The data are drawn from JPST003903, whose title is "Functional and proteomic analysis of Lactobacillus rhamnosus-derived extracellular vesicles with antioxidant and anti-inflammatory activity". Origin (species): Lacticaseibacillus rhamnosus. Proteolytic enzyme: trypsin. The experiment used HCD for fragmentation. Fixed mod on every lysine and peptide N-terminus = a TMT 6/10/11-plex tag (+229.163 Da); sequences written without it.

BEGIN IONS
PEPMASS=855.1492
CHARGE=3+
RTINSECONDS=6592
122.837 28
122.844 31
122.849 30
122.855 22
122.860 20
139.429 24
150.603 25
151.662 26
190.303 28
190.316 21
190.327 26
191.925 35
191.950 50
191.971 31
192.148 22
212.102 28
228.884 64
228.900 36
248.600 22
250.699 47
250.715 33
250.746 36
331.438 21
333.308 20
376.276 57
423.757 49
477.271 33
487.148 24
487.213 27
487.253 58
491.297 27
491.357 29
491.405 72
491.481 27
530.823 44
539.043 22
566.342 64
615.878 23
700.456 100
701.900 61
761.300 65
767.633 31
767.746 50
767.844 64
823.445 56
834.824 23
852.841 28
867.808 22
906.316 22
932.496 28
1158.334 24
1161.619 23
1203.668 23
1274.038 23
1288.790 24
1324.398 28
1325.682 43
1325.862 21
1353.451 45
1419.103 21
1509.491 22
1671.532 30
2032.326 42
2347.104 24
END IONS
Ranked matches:
#1 SKGDITAVGDEGGFAPNLK 0.90
Modifications: only the fixed ones | Intensity explained: 22%
Fragment matches: 376.28 -> y1; 423.76 -> b4²⁺; 530.82 -> b6²⁺; 566.34 -> b7²⁺; 615.88 -> b8²⁺; 700.46 -> y4; 701.90 -> b10²⁺; 823.45 -> b13²⁺; 932.50 -> b15²⁺